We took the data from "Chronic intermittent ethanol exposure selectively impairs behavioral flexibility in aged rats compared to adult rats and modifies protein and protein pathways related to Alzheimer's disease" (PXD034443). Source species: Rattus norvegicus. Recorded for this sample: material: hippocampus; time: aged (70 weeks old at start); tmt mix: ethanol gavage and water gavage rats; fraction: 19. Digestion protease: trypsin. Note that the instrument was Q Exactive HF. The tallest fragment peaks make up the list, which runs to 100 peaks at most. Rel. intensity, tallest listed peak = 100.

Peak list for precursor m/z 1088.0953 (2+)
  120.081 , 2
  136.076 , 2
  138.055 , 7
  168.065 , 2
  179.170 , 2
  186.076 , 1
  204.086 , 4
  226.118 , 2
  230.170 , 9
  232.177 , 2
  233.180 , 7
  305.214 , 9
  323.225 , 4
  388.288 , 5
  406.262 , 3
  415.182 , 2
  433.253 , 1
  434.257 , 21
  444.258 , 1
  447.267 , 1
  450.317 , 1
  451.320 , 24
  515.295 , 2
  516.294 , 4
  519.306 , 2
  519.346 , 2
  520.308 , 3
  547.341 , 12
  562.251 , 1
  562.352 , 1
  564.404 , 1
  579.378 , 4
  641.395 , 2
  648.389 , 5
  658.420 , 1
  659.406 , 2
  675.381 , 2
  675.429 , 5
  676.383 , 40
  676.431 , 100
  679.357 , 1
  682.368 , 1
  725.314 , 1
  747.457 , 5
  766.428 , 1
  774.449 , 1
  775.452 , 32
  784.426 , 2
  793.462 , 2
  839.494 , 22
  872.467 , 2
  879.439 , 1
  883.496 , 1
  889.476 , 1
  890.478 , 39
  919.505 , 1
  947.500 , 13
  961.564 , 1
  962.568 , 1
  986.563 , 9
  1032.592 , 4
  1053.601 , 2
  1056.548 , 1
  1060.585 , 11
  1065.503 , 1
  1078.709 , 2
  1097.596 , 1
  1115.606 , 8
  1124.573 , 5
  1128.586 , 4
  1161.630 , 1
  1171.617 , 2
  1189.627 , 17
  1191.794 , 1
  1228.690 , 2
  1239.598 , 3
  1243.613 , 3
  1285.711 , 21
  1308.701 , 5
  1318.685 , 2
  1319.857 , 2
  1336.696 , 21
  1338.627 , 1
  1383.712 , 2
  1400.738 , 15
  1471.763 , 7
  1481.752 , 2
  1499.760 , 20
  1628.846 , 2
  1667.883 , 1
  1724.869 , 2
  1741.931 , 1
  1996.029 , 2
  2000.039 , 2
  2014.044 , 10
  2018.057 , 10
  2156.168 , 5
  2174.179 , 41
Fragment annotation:
451.32 y1+ +K[TMTpro]
579.38 y2+ +Q
676.43 y3+ +P
839.49 y4+ +Y
986.56 y5+ +F
1115.61 y6+ +E
1228.69 y7+ +I
1285.71 y8+ +G
1400.74 y9+ +N[Deamidated]
1628.85 y11+ +EV
1741.93 y12+ +L
434.26 b1+ +[TMTpro]-E
547.34 b2+ +L
676.38 b3+ +E
775.45 b4+ +V
890.48 b5+ +N[Deamidated]
947.50 b6+ +G
1060.59 b7+ +I
1189.63 b8+ +E
1336.70 b9+ +F
1499.76 b10+ +Y
1724.87 b12+ +PQ
562.35 y2-NH3+
658.42 y3-H2O+
659.41 y3-NH3+
1097.60 y6-H2O+
1383.71 y9-NH3+
872.47 b5-H2O+
1171.62 b8-H2O+
1318.69 b9-H2O+
1481.75 b10-H2O+
406.26 a1+
519.35 a2+
648.39 a3+
747.46 a4+
919.51 a6+
1032.59 a7+
1161.63 a8+
1308.70 a9+
1471.76 a10+
226.12 int PQ
415.18 int N[Deamidated]GIE
120.08 immonium F
136.08 immonium Y
305.21 cleaved tag
Assignment: [TMTpro]-ELEVN[Deamidated]GIEFYPQK[TMTpro] [very strong, 99%]
Mods: a TMTpro tag on the N-terminus, deamidation on N5 and a TMTpro tag on K13
Monoisotopic mass: 2174.1756 Da
Share of listed intensity explained: 74%
Bonds covered: 12 of 12